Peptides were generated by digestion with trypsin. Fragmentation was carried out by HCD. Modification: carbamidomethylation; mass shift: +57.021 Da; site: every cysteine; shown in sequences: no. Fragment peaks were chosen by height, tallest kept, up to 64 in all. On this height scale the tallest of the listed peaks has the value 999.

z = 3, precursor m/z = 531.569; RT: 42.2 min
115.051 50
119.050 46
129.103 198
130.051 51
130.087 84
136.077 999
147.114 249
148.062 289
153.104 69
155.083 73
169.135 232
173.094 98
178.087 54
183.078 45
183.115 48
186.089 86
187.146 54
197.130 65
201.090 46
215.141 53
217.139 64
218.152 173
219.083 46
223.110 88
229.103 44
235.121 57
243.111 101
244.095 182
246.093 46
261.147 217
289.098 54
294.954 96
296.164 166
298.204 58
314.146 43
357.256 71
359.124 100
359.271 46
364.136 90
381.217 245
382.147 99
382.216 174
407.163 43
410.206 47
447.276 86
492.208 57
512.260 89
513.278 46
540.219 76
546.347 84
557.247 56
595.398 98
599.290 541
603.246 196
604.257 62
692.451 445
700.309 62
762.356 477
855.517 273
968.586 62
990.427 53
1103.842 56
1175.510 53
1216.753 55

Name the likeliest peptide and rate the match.
LMNEDPMYSMYAK
Certainty: 99%
Also possible: none

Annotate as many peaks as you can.
y1: 147.114
y2: 218.152
y3: 381.217
y4: 512.260
y5: 599.290
y6: 762.356
b5: 603.246
b6: 700.309
y1-H2O: 129.103
y1-NH3: 130.087
a2: 217.139
internal NED: 359.124
internal MYS-H2O: 364.136
internal MYS: 382.147
imm Y: 136.077